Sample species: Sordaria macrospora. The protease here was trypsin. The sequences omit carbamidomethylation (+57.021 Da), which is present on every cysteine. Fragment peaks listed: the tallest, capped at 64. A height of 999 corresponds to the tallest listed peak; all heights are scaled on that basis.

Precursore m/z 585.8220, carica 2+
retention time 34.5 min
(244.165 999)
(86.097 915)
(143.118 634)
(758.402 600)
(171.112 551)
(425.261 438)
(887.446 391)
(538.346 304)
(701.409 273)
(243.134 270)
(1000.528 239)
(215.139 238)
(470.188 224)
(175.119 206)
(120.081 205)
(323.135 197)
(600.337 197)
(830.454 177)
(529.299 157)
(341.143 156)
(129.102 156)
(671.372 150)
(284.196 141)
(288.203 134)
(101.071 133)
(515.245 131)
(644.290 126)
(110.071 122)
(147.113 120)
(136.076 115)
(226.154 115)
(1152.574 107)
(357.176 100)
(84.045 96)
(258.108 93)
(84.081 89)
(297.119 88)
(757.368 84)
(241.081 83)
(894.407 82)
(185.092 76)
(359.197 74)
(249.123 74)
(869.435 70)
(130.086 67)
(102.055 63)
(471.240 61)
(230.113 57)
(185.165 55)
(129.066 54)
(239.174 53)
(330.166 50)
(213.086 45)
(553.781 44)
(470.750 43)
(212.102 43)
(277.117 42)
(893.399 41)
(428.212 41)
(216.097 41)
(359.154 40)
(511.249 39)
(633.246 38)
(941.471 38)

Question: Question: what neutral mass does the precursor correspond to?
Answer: Using (m/z − 1.00728) × 2, the mass is 1169.629 Da.

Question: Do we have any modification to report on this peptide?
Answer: No, none to report.

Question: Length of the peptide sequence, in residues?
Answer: A total of 12 residues.

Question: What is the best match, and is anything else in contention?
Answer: AVIESAAGLDPK
Posterior probability: 0.99

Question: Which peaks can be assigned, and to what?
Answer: 147.113 y1 | 244.165 y2 | 529.299 y5 | 600.337 y6 | 671.372 y7 | 758.402 y8 | 887.446 y9 | 1000.528 y10 | 171.112 b2 | 284.196 b3 | 129.102 y1-H2O | 130.086 y1-NH3 | 226.154 y2-H2O | 869.435 y9-H2O | 143.118 a2 | 101.071 internal-AG-CO | 129.066 internal-AG | 185.092 internal-DP-CO | 212.102 internal-SAA-H2O | 213.086 internal-DP | 215.139 internal-IE-CO | 230.113 internal-SAA | 243.134 internal-IE | 330.166 internal-IES | 357.176 internal-AGLD | 359.154 internal-ESAA | 84.045 Imm-E-H2O | 84.081 Imm-K-NH3 | 86.097 Imm-L/I | 102.055 Imm-E

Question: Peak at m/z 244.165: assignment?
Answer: For m/z 244.165, the assignment is y2: the last 2 residues (PK), charge 1+.